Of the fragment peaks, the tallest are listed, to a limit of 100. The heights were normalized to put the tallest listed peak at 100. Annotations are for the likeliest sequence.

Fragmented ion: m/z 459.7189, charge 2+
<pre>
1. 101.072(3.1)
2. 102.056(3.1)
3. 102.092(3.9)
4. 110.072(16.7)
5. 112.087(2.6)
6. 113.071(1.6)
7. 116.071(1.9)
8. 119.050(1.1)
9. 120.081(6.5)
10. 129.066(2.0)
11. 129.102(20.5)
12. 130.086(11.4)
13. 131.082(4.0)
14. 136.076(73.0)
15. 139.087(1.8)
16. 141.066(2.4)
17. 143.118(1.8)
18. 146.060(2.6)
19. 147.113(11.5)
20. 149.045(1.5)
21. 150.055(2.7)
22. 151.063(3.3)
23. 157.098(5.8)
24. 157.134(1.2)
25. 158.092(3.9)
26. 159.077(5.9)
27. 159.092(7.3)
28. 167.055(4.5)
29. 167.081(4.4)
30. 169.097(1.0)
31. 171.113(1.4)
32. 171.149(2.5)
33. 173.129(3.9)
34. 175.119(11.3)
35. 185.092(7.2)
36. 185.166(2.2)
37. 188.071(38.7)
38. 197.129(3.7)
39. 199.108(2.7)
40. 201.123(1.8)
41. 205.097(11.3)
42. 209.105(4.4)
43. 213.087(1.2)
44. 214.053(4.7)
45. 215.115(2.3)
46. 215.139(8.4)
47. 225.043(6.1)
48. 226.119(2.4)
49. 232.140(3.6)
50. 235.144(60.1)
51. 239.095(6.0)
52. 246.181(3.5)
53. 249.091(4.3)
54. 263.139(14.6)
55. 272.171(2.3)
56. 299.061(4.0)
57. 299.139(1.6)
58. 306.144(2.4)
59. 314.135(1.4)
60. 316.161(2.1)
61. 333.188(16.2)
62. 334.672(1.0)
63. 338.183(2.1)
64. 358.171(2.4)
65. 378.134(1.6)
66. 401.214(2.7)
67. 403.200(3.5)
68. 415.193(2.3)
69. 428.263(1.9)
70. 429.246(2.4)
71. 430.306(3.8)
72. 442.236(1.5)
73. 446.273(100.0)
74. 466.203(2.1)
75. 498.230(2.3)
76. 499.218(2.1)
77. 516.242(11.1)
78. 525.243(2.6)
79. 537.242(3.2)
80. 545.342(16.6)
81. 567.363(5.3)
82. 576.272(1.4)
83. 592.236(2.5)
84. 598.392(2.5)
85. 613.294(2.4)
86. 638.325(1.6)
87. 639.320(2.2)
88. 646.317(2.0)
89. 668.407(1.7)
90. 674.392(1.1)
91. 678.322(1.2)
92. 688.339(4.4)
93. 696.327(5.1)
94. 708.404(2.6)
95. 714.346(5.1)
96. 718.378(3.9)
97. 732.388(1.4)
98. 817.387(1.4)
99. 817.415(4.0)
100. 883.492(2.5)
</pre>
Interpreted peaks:
- 205.10: y1 +W
- 306.14: y2 +T
- 403.20: y3 +P
- 646.32: y5 +KD
- 817.39: y7 +GN
- 159.08: b2 +TG
- 401.21: b4 +NK
- 516.24: b5 +D
- 613.29: b6 +P
- 714.35: b7 +T
- 141.07: b2-H2O
- 498.23: b5-H2O
- 499.22: b5-NH3
- 696.33: b7-H2O
- 131.08: a2
- 159.09: immonium W
Leading candidate: TGNKDPTW
Confidence: 90%
Next best: none
Monoisotopic mass: 917.4243 Da
Mass error: -1.1 ppm
Intensity explained: 11%
Bonds covered: 7 of 7
Protein's organism: Trypanosoma brucei
Precursor neutral mass: 917.423 Da

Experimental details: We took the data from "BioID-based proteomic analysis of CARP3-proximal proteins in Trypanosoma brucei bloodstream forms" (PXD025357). Sample origin: Trypanosoma brucei. Recorded for this sample: material: cells; time: bloodstream form. Cleaved with trypsin. Spectrometer: Q Exactive. Fragments with a clear isotope pattern were recalculated as singly charged ions.